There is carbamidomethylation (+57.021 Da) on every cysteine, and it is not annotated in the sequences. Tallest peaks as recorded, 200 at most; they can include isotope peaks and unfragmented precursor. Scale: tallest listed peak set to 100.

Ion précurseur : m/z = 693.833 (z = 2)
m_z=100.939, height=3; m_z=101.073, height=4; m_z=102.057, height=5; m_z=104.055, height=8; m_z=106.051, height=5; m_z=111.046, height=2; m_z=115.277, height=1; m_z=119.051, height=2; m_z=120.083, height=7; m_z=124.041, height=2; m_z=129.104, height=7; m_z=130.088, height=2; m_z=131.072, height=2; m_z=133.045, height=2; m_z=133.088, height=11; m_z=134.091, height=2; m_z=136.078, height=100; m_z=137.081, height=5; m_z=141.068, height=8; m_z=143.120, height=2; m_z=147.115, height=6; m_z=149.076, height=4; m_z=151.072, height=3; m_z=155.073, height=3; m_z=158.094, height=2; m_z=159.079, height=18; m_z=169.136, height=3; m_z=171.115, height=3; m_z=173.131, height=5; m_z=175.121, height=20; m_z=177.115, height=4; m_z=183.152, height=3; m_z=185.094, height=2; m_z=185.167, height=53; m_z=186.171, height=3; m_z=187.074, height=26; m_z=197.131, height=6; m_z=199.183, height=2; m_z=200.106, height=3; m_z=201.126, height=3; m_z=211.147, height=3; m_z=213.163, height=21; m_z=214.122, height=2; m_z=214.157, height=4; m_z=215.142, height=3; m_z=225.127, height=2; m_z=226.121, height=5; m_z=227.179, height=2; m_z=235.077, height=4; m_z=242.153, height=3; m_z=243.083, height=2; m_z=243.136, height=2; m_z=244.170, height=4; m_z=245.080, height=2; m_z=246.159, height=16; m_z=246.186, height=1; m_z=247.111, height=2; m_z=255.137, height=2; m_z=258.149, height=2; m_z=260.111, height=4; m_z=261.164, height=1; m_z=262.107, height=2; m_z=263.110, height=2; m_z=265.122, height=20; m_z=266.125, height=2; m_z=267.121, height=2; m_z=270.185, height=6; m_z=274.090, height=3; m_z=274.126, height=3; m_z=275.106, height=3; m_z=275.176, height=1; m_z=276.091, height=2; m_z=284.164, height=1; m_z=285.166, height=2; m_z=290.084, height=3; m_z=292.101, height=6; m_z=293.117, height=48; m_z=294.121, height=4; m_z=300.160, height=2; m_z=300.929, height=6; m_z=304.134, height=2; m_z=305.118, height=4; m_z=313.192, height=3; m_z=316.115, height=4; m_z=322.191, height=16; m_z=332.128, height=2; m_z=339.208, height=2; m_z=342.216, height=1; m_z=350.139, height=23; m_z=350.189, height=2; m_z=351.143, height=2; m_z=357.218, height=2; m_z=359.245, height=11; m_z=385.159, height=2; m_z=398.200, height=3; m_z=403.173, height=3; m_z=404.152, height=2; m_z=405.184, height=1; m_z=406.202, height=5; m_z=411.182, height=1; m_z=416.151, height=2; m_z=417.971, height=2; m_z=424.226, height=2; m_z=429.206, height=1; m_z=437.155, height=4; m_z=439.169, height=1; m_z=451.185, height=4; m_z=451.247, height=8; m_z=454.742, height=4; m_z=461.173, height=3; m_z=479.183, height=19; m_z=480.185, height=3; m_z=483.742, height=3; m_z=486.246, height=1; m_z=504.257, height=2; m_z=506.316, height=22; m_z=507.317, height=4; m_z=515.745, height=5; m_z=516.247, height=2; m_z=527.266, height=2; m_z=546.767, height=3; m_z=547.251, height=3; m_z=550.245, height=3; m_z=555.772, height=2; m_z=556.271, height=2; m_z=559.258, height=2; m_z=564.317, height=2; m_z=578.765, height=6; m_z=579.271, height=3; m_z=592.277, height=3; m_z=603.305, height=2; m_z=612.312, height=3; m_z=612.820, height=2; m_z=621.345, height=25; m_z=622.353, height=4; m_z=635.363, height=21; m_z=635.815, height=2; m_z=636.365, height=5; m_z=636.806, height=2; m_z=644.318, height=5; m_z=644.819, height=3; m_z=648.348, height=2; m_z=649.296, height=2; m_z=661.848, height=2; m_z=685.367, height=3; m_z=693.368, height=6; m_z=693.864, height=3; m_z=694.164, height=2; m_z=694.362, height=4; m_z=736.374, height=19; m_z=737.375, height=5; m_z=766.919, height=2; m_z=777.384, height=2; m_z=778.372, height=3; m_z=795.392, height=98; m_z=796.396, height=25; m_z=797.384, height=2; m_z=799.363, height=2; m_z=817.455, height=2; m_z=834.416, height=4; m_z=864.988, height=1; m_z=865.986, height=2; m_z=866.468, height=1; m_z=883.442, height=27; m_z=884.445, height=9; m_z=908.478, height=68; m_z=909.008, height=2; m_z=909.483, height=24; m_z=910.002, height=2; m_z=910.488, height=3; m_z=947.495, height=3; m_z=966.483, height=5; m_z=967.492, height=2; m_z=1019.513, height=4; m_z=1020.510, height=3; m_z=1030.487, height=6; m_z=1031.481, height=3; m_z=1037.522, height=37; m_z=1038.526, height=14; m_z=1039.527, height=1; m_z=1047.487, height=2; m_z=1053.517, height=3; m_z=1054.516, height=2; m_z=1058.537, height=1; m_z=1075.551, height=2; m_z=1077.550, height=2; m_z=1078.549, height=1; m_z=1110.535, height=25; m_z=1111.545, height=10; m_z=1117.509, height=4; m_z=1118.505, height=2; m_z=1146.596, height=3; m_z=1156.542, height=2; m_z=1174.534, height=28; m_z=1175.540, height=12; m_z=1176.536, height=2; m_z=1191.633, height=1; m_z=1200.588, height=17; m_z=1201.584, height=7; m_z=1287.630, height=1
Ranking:
#1 GEYEICEFLAR - very high
Elemental formula: C61H91N15O20S; Calculated mass: 1385.6286 Da; Share of listed intensity explained: 54%; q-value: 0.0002; Measured neutral mass: 1385.651 Da
Labelled peaks: Imm-E 102.057; Imm-F 120.083; Imm-C(cam) 133.045; Imm-Y 136.078; Imm-Y M+1 137.081; y1-NH3 158.094; a2 159.079; y1 175.121; b2 187.074; int(EI-CO) 215.142; int(EI-H2O) 225.127; int(EI) 243.136; y2 246.159; int(FL) 261.164; int(EY-CO) 265.122; int(EY-CO) M+1 266.125; int(IC) 274.126; int(EY-H2O) 275.106; int(CE) 290.084; int(EY) 293.117; int(EY) M+1 294.121; b3-H2O 332.128; y3-NH3 342.216; b3 350.139; b3 M+1 351.143; y3 359.245; int(EIC-H2O) 385.159; y6 2+ 398.200; int(EIC) 403.173; int(YEI) 406.202; int(CEF) 437.155; a4 451.185; y7 2+ 454.742; b4-H2O 461.173; b4 479.183; b4 M+1 480.185; y4 506.316; y4 M+1 507.317; y5 635.363; y5 M+1 636.365; y6-H2O 777.384; y6-NH3 778.372; y6 795.392; y6 M+1 796.396; y7 908.478; y7 M+1 909.483; y7 M+2 910.488; y8-H2O 1019.513; y8-H2O M+1 1020.510; y8 1037.522; y8 M+1 1038.526; y8 M+2 1039.527; y9 1200.588; y9 M+1 1201.584
Likely co-fragmented peptide: VLGSM(+15.99)FDGIEFR, charge 2, m/z 693.85; its peaks: b2 213.163; b3 270.185; y2 322.191; b4 357.218; b5 504.257; y4 564.317; y5 621.345; y6 736.374; y7 883.442; y8 1030.487; y9 1117.509; y10 1174.534

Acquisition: The digesting enzyme was trypsin. How were the spectra acquired? On Q Exactive HF-X, using HCD.